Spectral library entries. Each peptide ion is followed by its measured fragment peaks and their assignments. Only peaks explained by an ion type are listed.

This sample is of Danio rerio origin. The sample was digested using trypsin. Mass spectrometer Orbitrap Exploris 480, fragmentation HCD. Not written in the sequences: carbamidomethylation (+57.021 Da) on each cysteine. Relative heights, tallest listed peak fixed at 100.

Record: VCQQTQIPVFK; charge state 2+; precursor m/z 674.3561
120.081	9 <Imm-F>
129.102	11 <y1-H2O>
133.044	8 <Imm-C(cam)>
147.113	12 <y1>
197.128	12 <internal PV>
230.114	12 <internal QT>
232.113	12 <a2>
260.107	25 <b2>
276.171	6 <y2-H2O>
289.097	15 <internal CQ>
294.182	31 <y2>
358.172	6 <internal QQT>
490.303	100 <y4>
535.803	6 <y9-H2O^2>
536.305	6 <y9-H2O^2 M+1>
603.385	13 <y5>
832.495	24 <y7>
943.525	7 <y8-NH3>
960.558	14 <y8>
1071.582	12 <y9-NH3>
1088.612	11 <y9>
Certainty: 90%

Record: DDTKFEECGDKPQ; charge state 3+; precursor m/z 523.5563
120.081	17 <Imm-F>
129.066	9 <y1-H2O>
130.049	11 <y1-NH3>
133.043	43 <Imm-C(cam)>
147.077	13 <y1>
203.067	29 <a2>
226.156	16 <internal KP>
230.150	16 <internal TK>
231.062	23 <b2>
244.130	100 <y2>
333.085	10 <internal CGD>
352.658	12 <y6^2>
355.200	22 <y3-NH3>
372.226	17 <y3>
461.179	9 <internal CGDK>
487.252	15 <y4>
506.263	9 <internal TKFE>
544.274	77 <y5>
589.268	10 <b5-H2O>
607.272	11 <b5>
669.807	10 <y11^2>
670.307	13 <y11^2 M+1>
704.305	32 <y6>
718.298	9 <b6-H2O>
736.312	18 <b6>
833.346	11 <y7>
1109.468	16 <y9>
Certainty: 99%